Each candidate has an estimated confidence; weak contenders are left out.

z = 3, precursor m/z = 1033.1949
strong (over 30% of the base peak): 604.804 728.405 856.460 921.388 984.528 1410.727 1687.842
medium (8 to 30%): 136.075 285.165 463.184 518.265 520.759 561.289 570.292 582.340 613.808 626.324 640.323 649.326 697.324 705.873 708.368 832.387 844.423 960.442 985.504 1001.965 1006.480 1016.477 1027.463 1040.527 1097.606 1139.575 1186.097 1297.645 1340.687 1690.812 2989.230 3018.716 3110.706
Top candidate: RQPSISDQQVSALPYSDQIQQPLTNQR (very strong, 99%)
Theoretical neutral mass: 3096.5588 Da; Precursor mass error: +1.3 ppm; Cleavages seen: 13 of 26; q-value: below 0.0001; Protein's organism: Mus musculus; Measured neutral mass: 3096.563 Da
Peak identities: 728.405 = y6, 1410.727 = b13, 1687.842 = y14, 984.528 = y8, 856.460 = y7, 604.804 = b11-H2O++, 844.423 = y14++, 520.759 = b9++, 1097.606 = y9, 640.323 = b12-H2O++, 570.292 = b10++, 518.265 = y4, 613.808 = b11++, 582.340 = b5, 285.165 = b2, 1139.575 = b10, 649.326 = b12++, 1297.645 = b12, 1340.687 = y11, 136.075 = imm. Y, 561.289 = b10-H2O++, 463.184 = internal PYSD, 705.873 = b13++

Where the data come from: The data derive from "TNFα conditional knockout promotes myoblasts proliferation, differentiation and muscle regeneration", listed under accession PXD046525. The sample was obtained from Mus musculus. Recorded for this sample: material: primary myoblasts; genotype: floxed control (Tnf flox); time: 2 days differentiation; extract: nuclear protein fraction. Cleaved with trypsin. Which instrument and fragmentation? Orbitrap Exploris 480 and HCD.